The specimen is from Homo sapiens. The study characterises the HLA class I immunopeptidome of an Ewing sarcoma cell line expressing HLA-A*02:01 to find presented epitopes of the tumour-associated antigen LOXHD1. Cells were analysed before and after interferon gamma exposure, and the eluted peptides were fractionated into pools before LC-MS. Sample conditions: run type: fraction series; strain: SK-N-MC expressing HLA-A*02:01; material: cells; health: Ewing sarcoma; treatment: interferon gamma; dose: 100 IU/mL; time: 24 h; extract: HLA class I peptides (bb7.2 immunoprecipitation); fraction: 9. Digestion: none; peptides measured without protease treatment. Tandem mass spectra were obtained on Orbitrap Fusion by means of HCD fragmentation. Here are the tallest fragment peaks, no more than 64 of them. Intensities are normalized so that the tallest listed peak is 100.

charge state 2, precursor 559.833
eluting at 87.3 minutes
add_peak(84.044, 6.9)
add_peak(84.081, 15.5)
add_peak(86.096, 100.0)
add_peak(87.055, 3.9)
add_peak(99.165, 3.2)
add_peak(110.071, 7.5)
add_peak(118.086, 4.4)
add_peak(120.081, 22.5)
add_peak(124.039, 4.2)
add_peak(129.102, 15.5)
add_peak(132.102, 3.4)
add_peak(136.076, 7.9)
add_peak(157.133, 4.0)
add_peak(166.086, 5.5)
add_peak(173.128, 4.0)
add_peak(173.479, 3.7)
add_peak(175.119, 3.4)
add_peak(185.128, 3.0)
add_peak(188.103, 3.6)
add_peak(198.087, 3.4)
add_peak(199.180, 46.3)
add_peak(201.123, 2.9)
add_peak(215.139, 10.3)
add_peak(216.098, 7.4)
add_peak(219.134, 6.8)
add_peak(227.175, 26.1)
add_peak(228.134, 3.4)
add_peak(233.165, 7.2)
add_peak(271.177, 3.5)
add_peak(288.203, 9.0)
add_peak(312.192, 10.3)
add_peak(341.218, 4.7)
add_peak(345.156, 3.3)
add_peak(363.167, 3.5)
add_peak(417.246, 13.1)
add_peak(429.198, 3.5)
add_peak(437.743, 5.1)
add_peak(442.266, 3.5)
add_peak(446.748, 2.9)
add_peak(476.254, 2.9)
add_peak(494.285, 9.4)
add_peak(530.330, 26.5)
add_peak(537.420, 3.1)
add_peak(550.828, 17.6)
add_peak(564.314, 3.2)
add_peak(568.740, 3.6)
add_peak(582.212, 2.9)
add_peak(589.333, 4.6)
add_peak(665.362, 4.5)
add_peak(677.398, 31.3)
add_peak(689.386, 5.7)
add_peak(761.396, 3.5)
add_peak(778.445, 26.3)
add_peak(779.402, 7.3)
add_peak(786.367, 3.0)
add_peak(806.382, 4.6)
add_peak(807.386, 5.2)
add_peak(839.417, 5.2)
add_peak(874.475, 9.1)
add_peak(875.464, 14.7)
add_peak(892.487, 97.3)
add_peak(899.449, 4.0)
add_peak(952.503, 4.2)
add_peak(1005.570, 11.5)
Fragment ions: 132.102 y1 +L | 288.203 y2 +R | 417.246 y3 +E | 530.330 y4 +L | 677.398 y5 +F | 778.445 y6 +T | 892.487 y7 +N | 446.748 y7²⁺ | 1005.570 y8 +L | 227.175 b2 +LL | 341.218 b3 +N | 442.266 b4 +T | 589.333 b5 +F | 494.285 b8²⁺ +LER | 271.177 y2-NH3 | 874.475 y7-H2O | 875.464 y7-NH3 | 437.743 y7-H2O²⁺ | 199.180 a2 | 550.828 precursor-H2O²⁺ | 188.103 internal NT-CO | 198.087 internal NT-H2O | 216.098 internal NT | 228.134 internal LN | 345.156 internal NTF-H2O | 363.167 internal NTF | 476.254 internal LNTF | 84.044 E-H2O immonium | 86.096 L/I immonium | 87.055 N immonium | 120.081 F immonium
Ranking:
1. LLNTFLERL [99%]
Chemical formula: C52H87N13O14
Calculated mass: 1117.6495 Da
Cleavages seen: 8 of 8
Protein: Cytoplasmic dynein 1 heavy chain 1 (DYNC1H1, Q14204)
Neutral mass: 1117.651 Da
Residues the ladder does not order: none